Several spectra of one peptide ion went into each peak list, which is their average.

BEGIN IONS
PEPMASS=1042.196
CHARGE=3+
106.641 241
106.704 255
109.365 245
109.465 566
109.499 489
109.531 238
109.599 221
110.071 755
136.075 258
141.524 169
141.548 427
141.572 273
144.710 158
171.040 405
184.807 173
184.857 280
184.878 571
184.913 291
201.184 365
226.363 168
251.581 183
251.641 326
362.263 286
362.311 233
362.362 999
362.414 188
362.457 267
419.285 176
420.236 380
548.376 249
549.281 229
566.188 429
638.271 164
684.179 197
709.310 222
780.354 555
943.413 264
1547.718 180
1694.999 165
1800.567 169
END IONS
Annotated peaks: H immonium 110.07, Y immonium 136.08, b1 420.24, y2 548.38, b2 549.28, b3 709.31, b4 780.35, b5 943.41
Likeliest peptide: (itraq8)-DEC(cam)AYQEMITHLPLC(cam)SIPNPK(itraq8), strong
Share of listed intensity explained: 23% | Protein's organism: Arabidopsis thaliana

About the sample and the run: The analysed material came from Arabidopsis thaliana. The technique used to fragment the peptides was HCD.